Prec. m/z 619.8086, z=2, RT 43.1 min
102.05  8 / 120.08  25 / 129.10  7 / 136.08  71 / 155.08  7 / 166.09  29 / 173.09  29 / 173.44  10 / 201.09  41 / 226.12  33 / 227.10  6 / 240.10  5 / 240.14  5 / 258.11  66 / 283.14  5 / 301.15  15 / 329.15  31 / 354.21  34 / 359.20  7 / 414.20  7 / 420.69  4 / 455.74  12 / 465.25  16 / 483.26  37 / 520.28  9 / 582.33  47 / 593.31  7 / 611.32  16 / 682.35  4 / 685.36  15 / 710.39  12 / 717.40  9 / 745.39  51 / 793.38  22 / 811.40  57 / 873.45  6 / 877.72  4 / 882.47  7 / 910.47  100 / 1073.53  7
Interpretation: AEGAPQKEVYF, 0.99
Mods: none
Chemical formula: C57H83N13O18
Precursor mass error: +3.8 ppm
Share of listed intensity explained: 86%
Bonds covered: 8 of 10
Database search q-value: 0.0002
Protein match: Phosphatidylinositol 5-phosphate 4-kinase type-2 gamma (PIP4K2C, Q8TBX8)
Protein positions: 359-369
Organism: Homo sapiens
Residues the ladder does not order: A1-E2, P5-Q6
Peaks accounted for:
102.05  8 = imm E / 120.08  25 = imm F / 129.10  7 = n/a / 136.08  71 = imm Y / 155.08  7 = n/a / 166.09  29 = y1 / 173.09  29 = a2 / 173.44  10 = n/a / 201.09  41 = b2 / 226.12  33 = int. PQ / 227.10  6 = n/a / 240.10  5 = b3-18 / 240.14  5 = n/a / 258.11  66 = b3 / 283.14  5 = n/a / 301.15  15 = a4 / 329.15  31 = b4 / 354.21  34 = int. PQK / 359.20  7 = n/a / 414.20  7 = n/a / 420.69  4 = n/a / 455.74  12 = b9^2+ / 465.25  16 = n/a / 483.26  37 = int. PQKE / 520.28  9 = int. KEVY / 582.33  47 = int. PQKEV / 593.31  7 = n/a / 611.32  16 = n/a / 682.35  4 = b7 / 685.36  15 = y5 / 710.39  12 = n/a / 717.40  9 = n/a / 745.39  51 = int. PQKEVY / 793.38  22 = b8-18 / 811.40  57 = b8 / 873.45  6 = n/a / 877.72  4 = n/a / 882.47  7 = a9 / 910.47  100 = b9 / 1073.53  7 = b10

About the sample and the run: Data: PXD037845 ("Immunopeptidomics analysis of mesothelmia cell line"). Taxonomy: Homo sapiens. The workflow contained no protease digestion step. The peptides were measured on Orbitrap Fusion.